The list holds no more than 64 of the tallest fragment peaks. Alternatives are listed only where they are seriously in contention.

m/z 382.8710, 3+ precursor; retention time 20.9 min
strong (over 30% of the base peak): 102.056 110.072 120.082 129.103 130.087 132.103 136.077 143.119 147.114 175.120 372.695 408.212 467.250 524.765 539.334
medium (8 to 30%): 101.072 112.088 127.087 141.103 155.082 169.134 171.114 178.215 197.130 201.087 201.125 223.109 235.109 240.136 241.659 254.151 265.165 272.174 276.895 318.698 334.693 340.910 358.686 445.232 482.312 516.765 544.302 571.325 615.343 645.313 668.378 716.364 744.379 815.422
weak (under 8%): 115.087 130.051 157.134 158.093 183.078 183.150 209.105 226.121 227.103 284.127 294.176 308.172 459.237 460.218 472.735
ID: VAVHHAEAEAL
Probability: 0.99
Modified residues: none; Molecular formula: C50H79N15O16; Calculated mass: 1145.5829 Da; Error: +7.2 ppm; Intensity explained: 27%; Neutral mass: 1145.591 Da; Specificity: one end was not made by the enzyme; Order taken from the database: V1-A2, V3-H5
Ion assignments:
102.056: Imm-E
110.072: Imm-H
132.103: y(1)
143.119: a(2)
171.114: b(2)
308.172: b(6)++
372.695: b(7)++
408.212: b(8)++
445.232: AVHH internal
472.735: b(9)++
544.302: b(5)
615.343: b(6)
744.379: b(7)
815.422: b(8)

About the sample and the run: Sample conditions: run type: standard; material: synthetic tryptic peptide pool. Acquisition details: instrument Orbitrap Fusion ETD, fragmentation HCD. Source: synthetic peptides.